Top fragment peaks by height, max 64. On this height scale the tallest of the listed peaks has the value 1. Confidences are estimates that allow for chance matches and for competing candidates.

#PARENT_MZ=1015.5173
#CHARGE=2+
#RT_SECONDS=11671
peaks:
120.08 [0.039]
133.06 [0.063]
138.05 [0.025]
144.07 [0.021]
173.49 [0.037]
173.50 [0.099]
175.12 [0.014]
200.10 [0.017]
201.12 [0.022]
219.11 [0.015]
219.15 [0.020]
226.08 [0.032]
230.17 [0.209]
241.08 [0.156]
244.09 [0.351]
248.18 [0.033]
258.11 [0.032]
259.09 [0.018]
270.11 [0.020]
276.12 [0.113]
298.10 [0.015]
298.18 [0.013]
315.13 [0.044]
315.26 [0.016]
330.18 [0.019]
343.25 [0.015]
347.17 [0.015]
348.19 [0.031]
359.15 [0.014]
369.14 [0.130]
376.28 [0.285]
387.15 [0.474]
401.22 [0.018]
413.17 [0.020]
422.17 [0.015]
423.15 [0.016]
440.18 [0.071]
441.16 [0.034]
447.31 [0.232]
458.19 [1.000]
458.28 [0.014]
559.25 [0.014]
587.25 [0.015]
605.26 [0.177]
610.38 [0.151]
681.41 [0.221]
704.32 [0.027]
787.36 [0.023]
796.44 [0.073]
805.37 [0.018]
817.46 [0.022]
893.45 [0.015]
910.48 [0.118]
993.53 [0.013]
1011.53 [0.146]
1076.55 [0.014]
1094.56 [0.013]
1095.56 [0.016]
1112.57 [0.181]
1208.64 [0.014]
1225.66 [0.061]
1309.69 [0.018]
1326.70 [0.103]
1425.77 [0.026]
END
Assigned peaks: 120.08 -> F immonium | 144.07 -> b1 | 200.10 -> int(QA) | 201.12 -> int(VT) | 219.11 -> int(AF) | 230.17 -> tag ion | 241.08 -> b2-H2O | 244.09 -> int(DQ) | 259.09 -> b2 | 315.13 -> int(DQA) | 330.18 -> int(FVT-H2O) | 347.17 -> int(QAF) | 348.19 -> int(FVT) | 359.15 -> a3 | 369.14 -> b3-H2O | 376.28 -> y1 | 387.15 -> b3 | 440.18 -> b4-H2O | 441.16 -> b4-NH3 | 447.31 -> y2 | 458.19 -> b4 | 587.25 -> b5-H2O | 605.26 -> b5 | 610.38 -> y3 | 681.41 -> y4 | 704.32 -> b6 | 787.36 -> b7-H2O | 796.44 -> y5 | 805.37 -> b7 | 893.45 -> y6-NH3 | 910.48 -> y6 | 993.53 -> y7-H2O | 1011.53 -> y7 | 1094.56 -> y8-H2O | 1095.56 -> y8-NH3 | 1112.57 -> y8 | 1208.64 -> y9-NH3 | 1225.66 -> y9 | 1309.69 -> y10-NH3 | 1326.70 -> y10 | 1425.77 -> y11
Possible identities:
* (ac)-TDQAFVTLTTNDAYAK(tmt), 0.99
Chemical formula: C87[13C]4H141N20[15N]O31
Precursor mass error: -0.3 ppm
Matched intensity: 87%
Backbone bonds with an ion: 15 of 15
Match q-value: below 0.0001

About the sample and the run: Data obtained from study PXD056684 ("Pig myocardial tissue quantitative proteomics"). Sample origin: Sus scrofa domesticus. Conditions of this sample: strain: Large White; material: myocardial tissue. Enzymatic digestion was performed using trypsin. MS/MS on Orbitrap Fusion, fragmentation by HCD.